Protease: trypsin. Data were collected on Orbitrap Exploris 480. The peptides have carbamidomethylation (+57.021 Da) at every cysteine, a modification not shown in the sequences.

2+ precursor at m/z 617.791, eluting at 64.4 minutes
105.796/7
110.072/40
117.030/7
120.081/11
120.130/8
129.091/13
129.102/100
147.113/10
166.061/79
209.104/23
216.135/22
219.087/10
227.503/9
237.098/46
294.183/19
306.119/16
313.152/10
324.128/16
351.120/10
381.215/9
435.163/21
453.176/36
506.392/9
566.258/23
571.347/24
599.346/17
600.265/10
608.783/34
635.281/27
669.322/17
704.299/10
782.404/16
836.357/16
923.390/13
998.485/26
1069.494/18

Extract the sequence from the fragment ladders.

Neutral mass 1233.567 Da (precursor m/z 617.791, 2+).

Reading the y ions from the C-terminus, with water plus a proton (19.018) as the start:
y2 294.183: +275.165 = a gap that could be F + K
y3 381.215: +87.032 = S
y 669.322: +288.107 = a gap that could be C(+57.02) + K, or C(+57.02) + Q
y 782.404: +113.082 = L/I
y 998.485: +216.081 = a gap that could be D + T, or E + S
Going from the last y ion to the whole peptide (MH+): 236.09 = an unassigned stretch

The b series goes from the N-terminus, and its starting value is a proton (1.007):
b1 166.061: +165.054 = H with the terminal +27.99
b2 237.098: +71.037 = A
b3 324.128: +87.030 = S
b4 453.176: +129.048 = E
b5 566.258: +113.082 = L/I
b 1069.494: +503.236 = an unassigned stretch
Whole peptide (MH+, less water) minus the last b ion: 147.07 = F

From b 1069.494, y 294.183 and the neutral mass: 128.09 = K

These steps get as far as [+27.9949]-HASEL(288.107 Da)SKF, leaving the gaps open. L is written for L/I.

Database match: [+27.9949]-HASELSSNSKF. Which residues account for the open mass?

SSN accounts for the 288.107 gap (calc. 288.107).
Calculated mass 1233.563 Da; observed 1233.567 Da.

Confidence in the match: 90%
Explained peaks: 166.06 b1 | 237.10 b2 | 110.07 imm(H) | 453.18 b4 | 608.78 parent-H2O++ | 635.28 b6-H2O | 998.49 y9 | 209.10 a2 | 566.26 b5 | 216.14 int. SK | 435.16 b4-H2O | 294.18 y2 | 1069.49 b10 | 669.32 y6 | 306.12 b3-H2O | 836.36 b8-H2O | 324.13 b3 | 782.40 y7 | 923.39 b9-H2O | 120.08 imm(F) | 219.09 b2-H2O | 381.22 y3